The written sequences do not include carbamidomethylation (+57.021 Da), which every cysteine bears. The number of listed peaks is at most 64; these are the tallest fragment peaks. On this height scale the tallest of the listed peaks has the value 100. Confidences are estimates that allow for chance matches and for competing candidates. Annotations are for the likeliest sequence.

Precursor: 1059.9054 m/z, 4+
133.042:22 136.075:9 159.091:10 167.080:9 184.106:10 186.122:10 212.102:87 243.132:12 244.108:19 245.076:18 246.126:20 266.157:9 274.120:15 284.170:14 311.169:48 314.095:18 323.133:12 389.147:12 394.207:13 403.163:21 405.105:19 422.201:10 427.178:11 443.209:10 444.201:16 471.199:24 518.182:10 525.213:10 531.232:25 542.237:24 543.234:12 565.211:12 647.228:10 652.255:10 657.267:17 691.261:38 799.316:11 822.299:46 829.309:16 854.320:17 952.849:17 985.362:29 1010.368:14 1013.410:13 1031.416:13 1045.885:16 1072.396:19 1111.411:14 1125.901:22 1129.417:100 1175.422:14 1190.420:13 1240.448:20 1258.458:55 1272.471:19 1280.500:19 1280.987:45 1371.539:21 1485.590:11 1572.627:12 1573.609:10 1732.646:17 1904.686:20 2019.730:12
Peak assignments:
mz,ion
284.17,y2
444.20,y3
531.23,y4
691.26,y5
822.30,y6
985.36,y7
1072.40,y8
1129.42,y9
565.21,y9++
1258.46,y10
1371.54,y11
1485.59,y12
1572.63,y13
1732.65,y14
1904.69,y16
952.85,y16++
2019.73,y17
1010.37,y17++
1045.89,y18++
1125.90,y19++
1175.42,y20++
1280.99,y22++
854.32,y22+++
244.11,b2
543.23,b5
427.18,y3-NH3
1111.41,y9-H2O
1240.45,y10-H2O
1272.47,y22-NH3++
525.21,b5-H2O
799.32,b7-NH3
1013.41,b9-NH3
184.11,PN-CO internal
212.10,PN internal
243.13,LE internal
245.08,DE internal
246.13,CL-CO internal
274.12,CL internal
311.17,PNV internal
389.15,CLD internal
403.16,ECL internal
405.11,DEC internal
443.21,LDVD internal
471.20,PNVC internal
542.24,PNVCA internal
657.27,PNVCAN(deam) internal
133.04,imm(C(cam))
136.08,imm(Y)
159.09,imm(W)
Matches: {"GWNGQCLDVDECLEPNVCAN(deam)GDCSNLEGSYMCSCHK": 0.99}
Modified residues: deamidation on N20
Formula: C168H254N50O65S7
Monoisotopic mass: 4235.6152 Da
Explained intensity: 86%
Cleavages seen: 21 of 35
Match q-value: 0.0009
Precursor neutral mass: 4235.592 Da

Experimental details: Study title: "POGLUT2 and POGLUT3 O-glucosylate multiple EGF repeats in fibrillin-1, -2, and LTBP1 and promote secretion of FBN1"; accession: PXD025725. The sample originates from Homo sapiens. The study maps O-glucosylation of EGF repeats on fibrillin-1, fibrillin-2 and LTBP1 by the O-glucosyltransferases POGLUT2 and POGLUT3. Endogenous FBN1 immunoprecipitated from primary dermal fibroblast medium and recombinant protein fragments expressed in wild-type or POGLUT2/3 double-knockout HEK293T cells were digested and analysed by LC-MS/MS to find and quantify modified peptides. Experimental condition: strain: HEK293T; material: recombinant protein purified from conditioned medium; genotype: wild type; protein: LTBP1. Proteins were subjected to digestion with trypsin. Spectra were recorded on Q Exactive using HCD fragmentation.